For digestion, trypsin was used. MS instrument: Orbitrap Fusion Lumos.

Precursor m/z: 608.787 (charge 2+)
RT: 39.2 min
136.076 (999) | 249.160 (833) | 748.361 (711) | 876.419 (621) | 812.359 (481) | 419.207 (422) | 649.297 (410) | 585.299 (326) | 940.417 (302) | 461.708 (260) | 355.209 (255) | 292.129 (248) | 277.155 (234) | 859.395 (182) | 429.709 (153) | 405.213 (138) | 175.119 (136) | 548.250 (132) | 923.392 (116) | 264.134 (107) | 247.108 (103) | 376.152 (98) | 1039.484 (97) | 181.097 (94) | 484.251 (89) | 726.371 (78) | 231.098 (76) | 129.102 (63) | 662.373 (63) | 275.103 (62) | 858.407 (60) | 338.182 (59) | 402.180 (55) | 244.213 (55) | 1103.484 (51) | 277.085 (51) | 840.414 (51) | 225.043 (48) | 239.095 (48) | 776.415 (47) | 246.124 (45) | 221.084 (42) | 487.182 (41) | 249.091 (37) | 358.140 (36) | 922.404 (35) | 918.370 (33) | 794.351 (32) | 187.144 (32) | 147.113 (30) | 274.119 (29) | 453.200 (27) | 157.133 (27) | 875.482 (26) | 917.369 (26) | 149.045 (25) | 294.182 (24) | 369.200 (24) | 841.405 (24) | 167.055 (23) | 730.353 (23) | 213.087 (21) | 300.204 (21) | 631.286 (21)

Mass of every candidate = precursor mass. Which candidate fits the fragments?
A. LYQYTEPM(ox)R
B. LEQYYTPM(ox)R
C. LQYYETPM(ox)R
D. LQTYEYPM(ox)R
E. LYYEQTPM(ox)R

A, sequence LYQYTEPM(ox)R.

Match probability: 99%
Fragment assignments: 136.076 [immonium Y]; 175.119 [y(1)]; 213.087 [internal TE-H2O]; 231.098 [internal TE]; 249.160 [a(2)]; 264.134 [internal YQ-CO]; 277.155 [b(2)]; 292.129 [internal YQ]; 355.209 [y(3)-CH4SO]; 402.180 [y(3)-NH3]; 405.213 [b(3)]; 419.207 [y(3)]; 461.708 [y(7)-H2O 2+]; 484.251 [y(4)-CH4SO]; 548.250 [y(4)]; 585.299 [y(5)-CH4SO]; 631.286 [y(5)-H2O]; 649.297 [y(5)]; 748.361 [y(6)-CH4SO]; 794.351 [y(6)-H2O]; 812.359 [y(6)]; 876.419 [y(7)-CH4SO]; 922.404 [y(7)-H2O]; 923.392 [y(7)-NH3]; 940.417 [y(7)]; 1039.484 [y(8)-CH4SO]; 1103.484 [y(8)]